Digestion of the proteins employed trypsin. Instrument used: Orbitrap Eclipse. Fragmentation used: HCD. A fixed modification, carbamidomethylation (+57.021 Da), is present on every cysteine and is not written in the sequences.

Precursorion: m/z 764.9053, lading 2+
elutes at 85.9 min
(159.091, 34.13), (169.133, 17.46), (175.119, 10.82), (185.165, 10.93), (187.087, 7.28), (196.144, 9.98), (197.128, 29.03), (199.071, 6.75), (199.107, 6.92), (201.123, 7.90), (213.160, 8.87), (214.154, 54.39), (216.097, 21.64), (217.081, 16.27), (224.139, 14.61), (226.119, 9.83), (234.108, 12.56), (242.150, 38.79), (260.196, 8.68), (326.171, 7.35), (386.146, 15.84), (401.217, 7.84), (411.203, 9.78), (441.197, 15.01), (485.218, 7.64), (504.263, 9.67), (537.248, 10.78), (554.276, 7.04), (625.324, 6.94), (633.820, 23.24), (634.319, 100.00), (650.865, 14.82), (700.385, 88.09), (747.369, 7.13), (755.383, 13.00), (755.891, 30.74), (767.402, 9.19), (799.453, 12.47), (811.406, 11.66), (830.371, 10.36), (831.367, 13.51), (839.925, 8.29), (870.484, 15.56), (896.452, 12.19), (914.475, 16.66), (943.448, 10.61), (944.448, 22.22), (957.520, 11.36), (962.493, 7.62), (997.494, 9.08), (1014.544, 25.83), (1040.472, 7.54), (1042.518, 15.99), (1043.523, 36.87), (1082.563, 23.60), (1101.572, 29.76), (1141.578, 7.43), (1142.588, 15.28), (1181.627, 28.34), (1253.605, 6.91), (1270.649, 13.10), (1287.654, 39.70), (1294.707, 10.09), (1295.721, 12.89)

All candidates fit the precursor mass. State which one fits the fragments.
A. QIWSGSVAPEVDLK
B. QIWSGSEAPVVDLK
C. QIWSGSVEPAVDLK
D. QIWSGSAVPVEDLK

The answer is D, QIWSGSAVPVEDLK. How many b and y ions does each candidate match? 8 for A, 7 for B, 7 for C and 10 for D.

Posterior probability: 0.99
Labelled peaks: 159.091 (immonium W), 214.154 (a2+), 216.097 (int GSA), 224.139 (b2-H2O+), 242.150 (b2+), 260.196 (y2+), 326.171 (int PVE), 411.203 (b3-NH3+), 441.197 (int PVED), 504.263 (y4+), 554.276 (b5-H2O+), 700.385 (y6+), 755.891 (prec-H2O++), 799.453 (y7+), 811.406 (b8-H2O+), 870.484 (y8+), 957.520 (y9+), 1014.544 (y10+), 1101.572 (y11+), 1287.654 (y12+)